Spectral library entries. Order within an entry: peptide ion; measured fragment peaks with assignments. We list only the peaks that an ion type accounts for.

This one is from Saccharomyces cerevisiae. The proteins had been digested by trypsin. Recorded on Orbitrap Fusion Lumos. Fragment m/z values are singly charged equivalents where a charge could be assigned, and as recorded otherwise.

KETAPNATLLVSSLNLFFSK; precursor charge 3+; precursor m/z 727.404
197.128[5] internal TL-18
199.180[5] internal LL-28
201.124[5] internal SL
212.102[6] internal PN
215.139[6] internal TL
227.176[7] internal LL
228.135[12] internal LN
234.145[11] y2
258.145[6] b2
270.145[11] internal TAP
375.203[6] internal NLF
381.214[20] y3
398.205[21] b8-18^2
402.200[6] internal SSLN
407.208[6] b8^2
430.232[12] b4
454.747[15] b9-18^2
463.752[8] b9^2
528.283[16] y4
641.368[9] y5
712.364[9] b7
755.409[20] y6
795.400[31] b8-18
813.414[25] b8
868.493[18] y7
908.490[6] b9-18
926.496[72] b9
955.527[37] y8
1011.580[10] a10
1021.568[7] b10-18
1024.545[10] y9-18
1039.580[68] b10
1042.560[100] y9
1138.652[7] b11
1141.626[52] y10
1254.714[11] y11
Estimated confidence: 99%

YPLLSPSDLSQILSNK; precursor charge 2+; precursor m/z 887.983
183.149[17] internal PL-28
201.123[5] internal LS
211.144[25] internal PL
227.176[9] internal LL
233.128[18] a2
242.150[5] internal QI
261.124[34] b2
261.157[7] y2
324.229[16] internal PLL
329.182[5] internal LSQ
348.188[15] y3
374.208[34] b3
411.261[12] internal PLLS
459.298[16] a4
461.273[13] y4
487.292[15] b4
546.329[9] a5
574.322[9] b5
628.293[12] internal PSDLSQ
789.449[7] y7
902.533[11] y8
1104.595[6] y10
1183.627[12] y11-18
1201.641[100] y11
1270.667[7] y12-18
1288.676[95] y12
1401.758[31] y13
Estimated confidence: 99%